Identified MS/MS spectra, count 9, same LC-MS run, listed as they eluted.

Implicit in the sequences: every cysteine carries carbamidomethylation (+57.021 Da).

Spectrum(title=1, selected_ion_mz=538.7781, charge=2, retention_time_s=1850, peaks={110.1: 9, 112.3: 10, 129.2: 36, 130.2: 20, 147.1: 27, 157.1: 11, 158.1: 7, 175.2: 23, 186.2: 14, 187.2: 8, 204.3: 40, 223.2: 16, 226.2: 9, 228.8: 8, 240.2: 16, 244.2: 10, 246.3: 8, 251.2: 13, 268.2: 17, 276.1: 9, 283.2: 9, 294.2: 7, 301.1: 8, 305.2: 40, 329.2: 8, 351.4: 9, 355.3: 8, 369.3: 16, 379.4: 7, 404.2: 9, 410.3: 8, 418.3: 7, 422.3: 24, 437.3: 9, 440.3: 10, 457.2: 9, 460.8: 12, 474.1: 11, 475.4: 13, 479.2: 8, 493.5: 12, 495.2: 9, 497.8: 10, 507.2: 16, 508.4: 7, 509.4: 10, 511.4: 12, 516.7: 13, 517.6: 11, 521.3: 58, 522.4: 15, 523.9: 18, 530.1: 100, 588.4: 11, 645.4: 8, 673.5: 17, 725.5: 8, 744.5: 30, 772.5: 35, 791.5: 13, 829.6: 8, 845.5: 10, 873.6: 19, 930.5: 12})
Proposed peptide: (+42.01)-SRVCQVTGK
Confidence in the match: 98%
Also possible: none close
Chemical formula: C43H77N15O15S; Residues the ladder does not order: S1-R2, V3-Q5
Matched peaks:
- parent-18^2+, 530.1
- y(3), 305.2
- y(2), 204.3
- y(1)-18, 129.2
- b(6), 772.5
- a(6), 744.5
- y(1), 147.1
- b(7), 873.6
- b(5), 673.5
- b(2)-18, 268.2
- y(2)-18, 186.2
- y(7), 791.5
- b(8), 930.5
- a(7), 845.5
- y(4), 404.2
- a(5), 645.4

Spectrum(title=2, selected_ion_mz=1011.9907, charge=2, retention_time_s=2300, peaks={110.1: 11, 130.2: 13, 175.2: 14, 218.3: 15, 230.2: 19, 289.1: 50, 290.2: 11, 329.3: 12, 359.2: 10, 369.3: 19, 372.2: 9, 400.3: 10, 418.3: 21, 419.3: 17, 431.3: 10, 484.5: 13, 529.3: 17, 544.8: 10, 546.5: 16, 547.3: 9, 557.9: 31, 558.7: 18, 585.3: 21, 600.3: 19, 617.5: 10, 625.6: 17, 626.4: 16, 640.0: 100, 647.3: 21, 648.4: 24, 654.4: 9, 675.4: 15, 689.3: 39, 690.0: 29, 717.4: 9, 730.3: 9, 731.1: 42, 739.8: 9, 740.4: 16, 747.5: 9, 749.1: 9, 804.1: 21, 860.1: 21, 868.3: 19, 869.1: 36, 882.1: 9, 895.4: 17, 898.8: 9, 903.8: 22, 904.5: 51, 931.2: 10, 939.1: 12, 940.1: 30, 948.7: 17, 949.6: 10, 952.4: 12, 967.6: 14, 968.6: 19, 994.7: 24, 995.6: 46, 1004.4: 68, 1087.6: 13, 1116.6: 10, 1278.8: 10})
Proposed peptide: RYGAHGTSHFYVTQEAAK
Confidence in the match: 99%
Also possible: none close
Chemical formula: C90H131N27O27; Residues the ladder does not order: R1-H5, G6-H9, Y11-V12
Matched peaks:
- y(3), 289.1
- b(12)^2+, 689.3
- b(10)^2+, 557.9
- y(6), 647.3
- y(4), 418.3
- b(5), 585.3
- y(5)-17 or y(9)^2+, 529.3
- y(5), 546.5
- y(2), 218.3
- b(9), 967.6
- y(1)-17, 130.2
- b(17)^2+, 939.1
- imm(H), 110.1
- b(3)-18, 359.2
- b(4)-17, 431.3
- y(4)-18, 400.3

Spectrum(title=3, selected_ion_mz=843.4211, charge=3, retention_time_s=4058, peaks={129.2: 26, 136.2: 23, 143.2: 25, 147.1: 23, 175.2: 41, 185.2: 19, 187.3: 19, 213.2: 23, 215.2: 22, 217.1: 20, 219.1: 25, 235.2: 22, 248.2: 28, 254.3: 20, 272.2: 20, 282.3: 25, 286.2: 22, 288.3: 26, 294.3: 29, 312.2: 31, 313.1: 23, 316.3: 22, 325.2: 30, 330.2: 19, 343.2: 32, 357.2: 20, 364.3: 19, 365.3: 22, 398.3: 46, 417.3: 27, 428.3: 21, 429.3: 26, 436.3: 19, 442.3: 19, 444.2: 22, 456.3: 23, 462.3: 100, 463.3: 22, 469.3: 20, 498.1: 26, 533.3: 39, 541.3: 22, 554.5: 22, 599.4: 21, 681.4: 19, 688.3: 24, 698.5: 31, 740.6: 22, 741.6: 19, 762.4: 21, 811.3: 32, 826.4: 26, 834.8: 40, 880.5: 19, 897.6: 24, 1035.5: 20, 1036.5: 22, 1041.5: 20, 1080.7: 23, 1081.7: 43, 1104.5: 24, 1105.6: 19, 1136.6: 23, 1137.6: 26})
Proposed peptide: AVTALNQQAPLAM(+15.99)VGDGINDAPAM(+15.99)K
Confidence in the match: 99%
Also possible: none close
Chemical formula: C106H178N30O37S2; Residues the ladder does not order: A1-T3, N6-Q7, P10-V14, G15-I18, N19-D20
Matched peaks:
- y(4), 462.3
- y(5), 533.3
- b(4), 343.2
- b(7), 698.5
- y(2), 294.3
- b(8), 826.4
- y(11), 1104.5
- b(9), 897.6
- y(1), 147.1
- b(5), 456.3
- y(3), 365.3
- y(4)-18, 444.2
- y(4) M+1, 463.3
- y(7), 762.4
- a(5), 428.3
- b(3), 272.2
- b(9)-17, 880.5
- y(11) M+1, 1105.6

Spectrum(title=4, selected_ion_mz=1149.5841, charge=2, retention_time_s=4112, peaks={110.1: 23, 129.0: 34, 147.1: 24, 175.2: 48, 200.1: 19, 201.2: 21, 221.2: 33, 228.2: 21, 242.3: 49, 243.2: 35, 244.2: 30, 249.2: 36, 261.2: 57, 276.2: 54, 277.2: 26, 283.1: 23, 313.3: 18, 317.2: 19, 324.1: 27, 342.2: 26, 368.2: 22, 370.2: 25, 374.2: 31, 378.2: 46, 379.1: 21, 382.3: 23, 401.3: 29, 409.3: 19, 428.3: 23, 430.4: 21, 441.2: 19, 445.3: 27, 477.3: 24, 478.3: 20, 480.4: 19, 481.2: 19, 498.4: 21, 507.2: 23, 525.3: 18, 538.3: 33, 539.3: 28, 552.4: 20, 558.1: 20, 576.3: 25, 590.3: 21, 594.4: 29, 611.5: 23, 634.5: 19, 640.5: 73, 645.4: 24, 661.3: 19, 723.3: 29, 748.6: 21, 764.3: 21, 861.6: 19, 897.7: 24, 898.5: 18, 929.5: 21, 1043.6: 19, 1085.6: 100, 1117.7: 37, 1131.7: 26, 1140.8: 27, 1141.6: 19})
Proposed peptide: LQQAGIAVSHGLMMSEAEALNK
Confidence in the match: 99%
Also possible: none close
Chemical formula: C97H164N28O32S2; Residues the ladder does not order: L1-Q2, A7-M14, S15-E16, A17-E18
Matched peaks:
- y(2), 261.2
- b(2), 242.3
- y(1)-18, 129.0
- y(3), 374.2
- b(6)-17, 594.4
- parent-18^2+, 1140.8
- y(4), 445.3
- a(3), 342.2
- b(3), 370.2
- y(6), 645.4
- y(1), 147.1
- b(6), 611.5
- imm(H), 110.1
- y(4)-17, 428.3
- b(5), 498.4
- y(18)^2+, 929.5
- b(4), 441.2
- b(5)-17, 481.2
- b(5)-18, 480.4
- y(8), 861.6

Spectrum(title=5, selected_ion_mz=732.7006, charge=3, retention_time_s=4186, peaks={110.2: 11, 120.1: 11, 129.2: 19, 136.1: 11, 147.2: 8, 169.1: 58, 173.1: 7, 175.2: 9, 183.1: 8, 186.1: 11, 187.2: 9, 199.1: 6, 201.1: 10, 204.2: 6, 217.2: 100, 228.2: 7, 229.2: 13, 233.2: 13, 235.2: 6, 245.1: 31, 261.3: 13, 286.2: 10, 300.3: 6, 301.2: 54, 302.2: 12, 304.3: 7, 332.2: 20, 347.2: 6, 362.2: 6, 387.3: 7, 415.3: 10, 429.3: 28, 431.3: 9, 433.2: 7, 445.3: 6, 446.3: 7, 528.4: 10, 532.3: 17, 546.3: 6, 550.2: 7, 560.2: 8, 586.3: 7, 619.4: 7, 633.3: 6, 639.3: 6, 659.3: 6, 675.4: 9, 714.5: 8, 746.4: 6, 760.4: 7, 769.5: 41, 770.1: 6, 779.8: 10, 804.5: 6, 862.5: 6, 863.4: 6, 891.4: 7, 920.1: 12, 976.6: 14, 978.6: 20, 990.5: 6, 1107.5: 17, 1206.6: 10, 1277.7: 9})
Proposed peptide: IMLDGEPYAVESSEFVKPGK
Confidence in the match: 99%
Also possible: none close
Chemical formula: C99H154N22O32S; Residues the ladder does not order: I1-M2, G5-E6, P7-Y8
Matched peaks:
- a(2), 217.2
- y(3), 301.2
- y(14)^2+, 769.5
- b(2), 245.1
- y(4), 429.3
- y(9), 978.6
- y(1)-18, 129.2
- y(10), 1107.5
- y(18)^2+, 976.6
- y(17)^2+, 920.1
- y(2)-18, 186.1
- imm(F), 120.1
- imm(Y), 136.1
- y(5), 528.4
- y(11), 1206.6
- y(12), 1277.7
- y(6), 675.4
- y(1), 147.2
- y(14)-18^2+, 760.4
- y(8)^2+, 446.3
- y(12)^2+, 639.3
- a(4), 445.3
- b(6), 659.3
- y(16)^2+, 862.5
- b(9), 990.5
- y(7), 804.5
- y(2), 204.2

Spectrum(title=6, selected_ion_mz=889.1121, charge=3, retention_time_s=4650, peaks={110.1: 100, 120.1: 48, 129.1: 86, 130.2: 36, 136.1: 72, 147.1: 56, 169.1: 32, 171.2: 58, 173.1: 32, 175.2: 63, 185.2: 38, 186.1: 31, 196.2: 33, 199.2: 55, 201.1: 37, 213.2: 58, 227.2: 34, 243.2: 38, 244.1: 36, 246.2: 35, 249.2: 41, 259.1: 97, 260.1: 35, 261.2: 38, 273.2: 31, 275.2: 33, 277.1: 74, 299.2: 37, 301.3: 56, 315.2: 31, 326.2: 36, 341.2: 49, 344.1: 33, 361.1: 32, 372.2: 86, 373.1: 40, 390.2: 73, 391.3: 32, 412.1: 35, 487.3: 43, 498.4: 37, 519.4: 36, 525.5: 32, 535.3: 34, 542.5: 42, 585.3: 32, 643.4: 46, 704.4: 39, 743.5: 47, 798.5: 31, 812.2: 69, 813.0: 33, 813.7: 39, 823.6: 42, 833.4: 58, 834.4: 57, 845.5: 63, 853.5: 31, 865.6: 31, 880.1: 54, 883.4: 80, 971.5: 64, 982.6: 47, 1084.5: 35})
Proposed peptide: KVANDQSIDLVVDANTVAYNSSDVK
Confidence in the match: 90%
Also possible: none close
Chemical formula: C113H185N31O43; Residues the ladder does not order: K1-A3, N4-S7, I8-D9, V11-T16, Y19-N20
Matched peaks:
- y(8), 883.4
- imm(Y), 136.1
- y(7), 812.2
- b(9), 971.5
- y(1), 147.1
- b(7), 743.5
- y(9), 982.6
- b(3), 299.2
- b(10), 1084.5
- y(2), 246.2
- y(5), 535.3
- y(3), 361.1

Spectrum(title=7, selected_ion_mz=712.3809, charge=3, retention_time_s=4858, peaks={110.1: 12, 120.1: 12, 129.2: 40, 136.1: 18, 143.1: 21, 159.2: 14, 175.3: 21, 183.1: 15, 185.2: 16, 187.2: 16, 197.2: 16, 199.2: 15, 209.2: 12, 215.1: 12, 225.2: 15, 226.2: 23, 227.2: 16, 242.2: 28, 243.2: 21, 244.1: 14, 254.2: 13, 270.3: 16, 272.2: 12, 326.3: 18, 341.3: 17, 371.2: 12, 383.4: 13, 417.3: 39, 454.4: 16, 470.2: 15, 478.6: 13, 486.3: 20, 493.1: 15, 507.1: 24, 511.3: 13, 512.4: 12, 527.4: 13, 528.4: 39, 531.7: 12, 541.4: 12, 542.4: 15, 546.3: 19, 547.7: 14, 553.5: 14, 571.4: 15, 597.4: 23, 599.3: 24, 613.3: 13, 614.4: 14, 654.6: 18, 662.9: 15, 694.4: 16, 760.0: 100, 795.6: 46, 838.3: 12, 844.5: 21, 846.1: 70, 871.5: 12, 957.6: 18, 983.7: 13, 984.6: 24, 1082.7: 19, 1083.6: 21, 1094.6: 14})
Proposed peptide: (-17.03)-QYGITAPIDVHLMVKPVDR
Confidence in the match: 99%
Also possible: none close
Chemical formula: C97H155N25O27S; Residues the ladder does not order: Q1-I4, P7-V10, M13-V14, P16-D18
Matched peaks:
- y(13)^2+, 760.0
- y(15)^2+, 846.1
- y(14)^2+, 795.6
- a(4), 417.3
- b(6)-18, 599.3
- y(10)^2+ or y(5)-17, 597.4
- y(1), 175.3
- y(7), 844.5
- y(4), 486.3
- b(5), 546.3
- imm(Y), 136.1
- y(8), 957.6
- y(5), 614.4
- y(9), 1094.6
- imm(H), 110.1
- y(3)-18, 371.2
- y(2)-18, 272.2

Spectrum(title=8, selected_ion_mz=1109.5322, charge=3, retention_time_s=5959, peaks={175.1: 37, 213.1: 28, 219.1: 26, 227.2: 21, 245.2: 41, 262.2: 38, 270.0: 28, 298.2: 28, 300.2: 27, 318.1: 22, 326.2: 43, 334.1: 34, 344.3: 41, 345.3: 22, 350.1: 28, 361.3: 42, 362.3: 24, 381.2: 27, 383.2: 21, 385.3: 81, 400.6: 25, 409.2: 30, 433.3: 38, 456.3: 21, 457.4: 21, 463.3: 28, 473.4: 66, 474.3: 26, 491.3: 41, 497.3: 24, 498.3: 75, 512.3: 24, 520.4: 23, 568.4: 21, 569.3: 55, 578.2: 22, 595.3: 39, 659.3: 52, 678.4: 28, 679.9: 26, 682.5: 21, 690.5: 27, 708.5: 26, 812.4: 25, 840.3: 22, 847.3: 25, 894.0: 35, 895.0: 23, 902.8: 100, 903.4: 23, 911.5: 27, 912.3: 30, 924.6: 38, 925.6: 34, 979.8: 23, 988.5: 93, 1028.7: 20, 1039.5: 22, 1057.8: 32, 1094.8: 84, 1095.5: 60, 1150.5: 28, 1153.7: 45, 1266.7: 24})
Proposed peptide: EDVM(+15.99)ADYAVEPGDDPLLTLLNDNQIAHVSR
Confidence in the match: 99%
Also possible: none close
Chemical formula: C142H224N38O52S; Residues the ladder does not order: E1-D2, A5-Y7, V9-E10, P11-D14, P15-T18, N23-Q24
Matched peaks:
- y(16)^2+, 902.8
- y(20)^2+, 1094.8
- y(4), 498.3
- y(5), 569.3
- b(6)-18, 659.3
- y(10), 1153.7
- b(3)-18, 326.2
- y(3), 361.3
- b(4), 491.3
- b(2), 245.2
- b(3), 344.3
- y(8), 924.6
- y(2), 262.2
- y(1), 175.1
- y(12)^2+, 690.5
- b(8), 911.5
- a(7), 812.4
- y(11), 1266.7
- y(9)^2+, 520.4
- b(7), 840.3
- y(9), 1039.5
- y(6), 682.5
- b(2)-18, 227.2

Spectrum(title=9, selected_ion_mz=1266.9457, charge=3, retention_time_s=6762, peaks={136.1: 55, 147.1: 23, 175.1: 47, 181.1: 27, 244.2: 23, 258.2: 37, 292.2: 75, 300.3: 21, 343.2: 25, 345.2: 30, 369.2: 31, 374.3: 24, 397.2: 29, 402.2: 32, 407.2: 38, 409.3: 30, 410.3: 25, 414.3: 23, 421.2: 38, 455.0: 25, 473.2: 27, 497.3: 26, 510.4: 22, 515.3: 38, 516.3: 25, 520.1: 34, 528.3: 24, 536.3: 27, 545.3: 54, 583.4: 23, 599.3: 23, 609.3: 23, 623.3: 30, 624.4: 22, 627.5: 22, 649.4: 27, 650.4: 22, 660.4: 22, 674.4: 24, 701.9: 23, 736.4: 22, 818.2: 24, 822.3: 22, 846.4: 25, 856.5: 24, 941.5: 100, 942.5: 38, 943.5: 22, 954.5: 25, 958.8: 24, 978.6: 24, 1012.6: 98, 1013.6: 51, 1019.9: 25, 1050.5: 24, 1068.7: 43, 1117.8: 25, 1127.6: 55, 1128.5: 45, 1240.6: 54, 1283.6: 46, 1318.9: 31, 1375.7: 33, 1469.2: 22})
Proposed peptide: IDYQESQWLASGWVVETAGDVSHLDAPALDELQR
Confidence in the match: 90%
Also possible: none close
Chemical formula: C168H252N44O57; Residues the ladder does not order: I1-Q4, E5-S6, Q7-W8, S11-V14, V15-E16, T17-H23, P27-L29, E31-Q33
Matched peaks:
- y(8), 941.5
- y(9), 1012.6
- imm(Y), 136.1
- y(10), 1127.6
- y(4), 545.3
- y(11), 1240.6
- y(9) M+1, 1013.6
- y(1), 175.1
- y(24)^2+, 1283.6
- y(10) M+1, 1128.5
- y(20)^2+, 1068.7
- y(8) M+1, 942.5
- b(4), 520.1
- y(25)^2+, 1318.9
- y(18)^2+, 954.5
- b(7)-18, 846.4
- b(8), 1050.5
- y(4)-17, 528.3
- y(5), 660.4
- b(6), 736.4
- b(27)-18^2+, 1469.2

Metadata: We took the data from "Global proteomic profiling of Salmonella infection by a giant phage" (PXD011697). Conditions of this sample: organism: Salmonella enterica serovar Typhimurium; material: cells; medium: M9CA medium with glucose. Digestion enzyme: trypsin. These spectra were measured on Orbitrap Fusion Lumos. Fragment masses are of low resolution, good to about 0.5 m/z.